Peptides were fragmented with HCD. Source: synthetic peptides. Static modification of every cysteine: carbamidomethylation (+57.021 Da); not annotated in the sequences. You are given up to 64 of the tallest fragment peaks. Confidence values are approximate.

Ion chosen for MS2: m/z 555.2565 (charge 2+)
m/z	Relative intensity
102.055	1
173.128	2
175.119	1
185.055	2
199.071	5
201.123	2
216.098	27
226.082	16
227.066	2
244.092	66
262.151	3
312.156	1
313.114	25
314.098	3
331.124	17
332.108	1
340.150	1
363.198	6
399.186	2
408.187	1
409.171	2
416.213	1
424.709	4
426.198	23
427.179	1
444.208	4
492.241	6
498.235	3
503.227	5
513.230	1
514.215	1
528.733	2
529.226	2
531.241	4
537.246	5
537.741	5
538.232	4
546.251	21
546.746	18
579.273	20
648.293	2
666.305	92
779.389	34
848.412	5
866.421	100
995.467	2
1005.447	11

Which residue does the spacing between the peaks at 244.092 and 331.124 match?
The gap comes to 87.032. The residue that fits is serine (S), residue mass 87.032.

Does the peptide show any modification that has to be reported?
None.

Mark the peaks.
175.119 (y1) | 262.151 (y2) | 363.198 (y3) | 492.241 (y4) | 579.273 (y5) | 666.305 (y6) | 779.389 (y7) | 866.421 (y8) | 995.467 (y9) | 498.235 (y9++) | 244.092 (b2) | 331.124 (b3) | 444.208 (b4) | 531.241 (b5) | 648.293 (y6-H2O) | 848.412 (y8-H2O) | 424.709 (y8-H2O++) | 226.082 (b2-H2O) | 227.066 (b2-NH3) | 313.114 (b3-H2O) | 314.098 (b3-NH3) | 426.198 (b4-H2O) | 427.179 (b4-NH3) | 513.230 (b5-H2O) | 514.215 (b5-NH3) | 216.098 (a2) | 416.213 (a4) | 546.251 (precursor-H2O++) | 546.746 (precursor-NH3++) | 173.128 (internal SI-CO) | 201.123 (internal SI) | 102.055 (immonium E)

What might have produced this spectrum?
1. NESISSETSR (prob. 0.99)

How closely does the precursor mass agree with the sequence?
Referenced to the computed m/z of 555.2571, the error is -1.1 ppm.

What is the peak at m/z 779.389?
m/z: 779.389 | Ion: y7 | Description: the last 7 residues (ISSETSR), charge 1+